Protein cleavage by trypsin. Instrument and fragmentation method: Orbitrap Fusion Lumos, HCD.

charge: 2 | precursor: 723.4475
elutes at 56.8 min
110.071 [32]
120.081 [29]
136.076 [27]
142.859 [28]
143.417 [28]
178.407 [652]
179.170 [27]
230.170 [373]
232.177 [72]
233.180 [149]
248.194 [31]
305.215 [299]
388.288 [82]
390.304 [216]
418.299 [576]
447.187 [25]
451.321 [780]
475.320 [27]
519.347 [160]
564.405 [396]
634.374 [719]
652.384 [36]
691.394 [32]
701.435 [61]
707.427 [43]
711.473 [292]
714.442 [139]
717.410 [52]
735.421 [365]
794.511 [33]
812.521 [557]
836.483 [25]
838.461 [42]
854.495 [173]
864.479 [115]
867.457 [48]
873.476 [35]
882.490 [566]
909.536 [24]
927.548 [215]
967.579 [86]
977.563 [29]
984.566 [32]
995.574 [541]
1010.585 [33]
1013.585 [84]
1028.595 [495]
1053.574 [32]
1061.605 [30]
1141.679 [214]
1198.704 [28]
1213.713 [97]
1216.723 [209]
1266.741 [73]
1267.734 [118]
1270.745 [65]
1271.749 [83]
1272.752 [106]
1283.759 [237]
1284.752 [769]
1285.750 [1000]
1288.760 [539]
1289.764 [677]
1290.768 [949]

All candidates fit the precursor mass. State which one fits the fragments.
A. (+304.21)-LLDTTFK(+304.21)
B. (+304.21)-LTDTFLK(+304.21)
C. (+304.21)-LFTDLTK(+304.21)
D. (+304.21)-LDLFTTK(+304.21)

The peptide is (+304.21)-LTDTFLK(+304.21) (B).

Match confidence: confident, 99%
Assignments: 120.081 [immonium F], 305.215 [whole tag], 390.304 [a1], 418.299 [b1], 451.321 [y1], 519.347 [b2], 564.405 [y2], 634.374 [b3], 707.427 [a4], 711.473 [y3], 714.442 [prec-H2O^2+], 717.410 [b4-H2O], 735.421 [b4], 794.511 [y4-H2O], 812.521 [y4], 854.495 [a5], 864.479 [b5-H2O], 882.490 [b5], 909.536 [y5-H2O], 927.548 [y5], 967.579 [a6], 977.563 [b6-H2O], 995.574 [b6], 1010.585 [y6-H2O], 1028.595 [y6]